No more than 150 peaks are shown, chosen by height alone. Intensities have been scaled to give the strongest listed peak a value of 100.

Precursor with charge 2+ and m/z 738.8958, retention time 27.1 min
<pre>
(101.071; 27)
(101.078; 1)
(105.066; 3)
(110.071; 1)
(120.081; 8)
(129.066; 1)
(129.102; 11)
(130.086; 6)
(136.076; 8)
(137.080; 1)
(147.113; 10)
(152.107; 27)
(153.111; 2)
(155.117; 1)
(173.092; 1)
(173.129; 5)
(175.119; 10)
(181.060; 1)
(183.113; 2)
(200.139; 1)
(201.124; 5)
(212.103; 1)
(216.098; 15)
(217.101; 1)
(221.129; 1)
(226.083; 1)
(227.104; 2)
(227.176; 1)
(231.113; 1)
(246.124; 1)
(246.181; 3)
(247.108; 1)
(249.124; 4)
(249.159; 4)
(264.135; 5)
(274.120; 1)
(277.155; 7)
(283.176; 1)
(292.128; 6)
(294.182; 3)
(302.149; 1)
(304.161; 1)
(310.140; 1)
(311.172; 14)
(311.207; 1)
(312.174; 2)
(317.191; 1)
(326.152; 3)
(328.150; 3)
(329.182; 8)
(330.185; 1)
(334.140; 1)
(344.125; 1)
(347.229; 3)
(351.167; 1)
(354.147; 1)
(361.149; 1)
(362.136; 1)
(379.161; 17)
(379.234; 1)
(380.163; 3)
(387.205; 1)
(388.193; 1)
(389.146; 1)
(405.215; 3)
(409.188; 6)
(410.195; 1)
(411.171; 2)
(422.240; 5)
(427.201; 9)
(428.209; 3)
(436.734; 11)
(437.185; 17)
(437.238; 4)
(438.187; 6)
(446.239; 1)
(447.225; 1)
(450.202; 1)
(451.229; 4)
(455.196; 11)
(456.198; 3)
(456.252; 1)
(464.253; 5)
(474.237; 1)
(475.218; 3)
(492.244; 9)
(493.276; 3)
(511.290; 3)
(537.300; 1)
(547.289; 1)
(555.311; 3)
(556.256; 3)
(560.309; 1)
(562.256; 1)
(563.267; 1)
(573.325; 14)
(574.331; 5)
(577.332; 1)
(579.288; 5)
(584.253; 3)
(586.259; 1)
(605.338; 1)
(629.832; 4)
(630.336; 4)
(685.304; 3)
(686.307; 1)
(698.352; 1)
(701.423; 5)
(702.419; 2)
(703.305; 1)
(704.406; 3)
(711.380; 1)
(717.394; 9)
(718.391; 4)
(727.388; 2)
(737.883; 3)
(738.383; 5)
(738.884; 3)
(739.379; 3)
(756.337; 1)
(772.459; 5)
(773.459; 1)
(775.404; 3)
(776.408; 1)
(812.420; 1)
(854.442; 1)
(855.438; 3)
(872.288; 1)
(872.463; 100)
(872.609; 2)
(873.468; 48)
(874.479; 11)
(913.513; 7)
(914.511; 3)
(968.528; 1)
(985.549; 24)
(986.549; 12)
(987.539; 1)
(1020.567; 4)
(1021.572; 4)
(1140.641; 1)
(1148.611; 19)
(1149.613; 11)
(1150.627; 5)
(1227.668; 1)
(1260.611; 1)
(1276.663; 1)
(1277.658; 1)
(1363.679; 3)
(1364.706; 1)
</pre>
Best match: ISQYLPK[Crotonyl]QFER
Assignment confidence: 0.90
Molecular formula: C69H105N17O19 | Matched intensity: 59% | Cleavages seen: 9 of 10 | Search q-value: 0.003 | Taxon: Escherichia coli | Precursor neutral mass: 1475.777 Da
Interpreted peaks:
mz,ion
101.071,immonium Q
120.081,immonium F
136.076,immonium Y
137.080,immonium Y+i
173.129,a2
175.119,y1
183.113,b2-H2O
201.124,b2
216.098,int(SQ)
217.101,int(SQ)+i
249.159,int(YL-CO)
264.135,int(QY-CO)
277.155,int(YL)
292.128,int(QY)
294.182,int(PK[Crotonyl])
304.161,y2
311.172,b3-H2O
312.174,b3-H2O+i
329.182,b3
330.185,b3+i
361.149,int(SQY-H2O)
379.161,int(SQY)
380.163,int(SQY)+i
405.215,int(QYL)
422.240,int(PK[Crotonyl]Q)
436.734,y6²⁺
437.238,y6²⁺+i
451.229,y3
464.253,a4
474.237,b4-H2O
475.218,b4-NH3
492.244,b4
493.276,y7²⁺
562.256,y4-NH3
579.288,y4
629.832,y9-H2O²⁺
630.336,y9-H2O²⁺+i
698.352,int(PK[Crotonyl]QFE)
775.404,y5
776.408,y5+i
854.442,y6-H2O
855.438,y6-NH3
872.463,y6
873.468,y6+i
968.528,y7-NH3
985.549,y7
986.549,y7+i
1148.611,y8
1149.613,y8+i
1276.663,y9
1277.658,y9+i

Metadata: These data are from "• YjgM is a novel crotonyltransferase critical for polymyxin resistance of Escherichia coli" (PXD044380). Biological source: Escherichia coli. Sample conditions: material: whole-cell protein; genotype: wild type; extract: crotonyl-lysine peptide enrichment. The digesting enzyme was trypsin. Note that the data were acquired on Q Exactive with HCD fragmentation.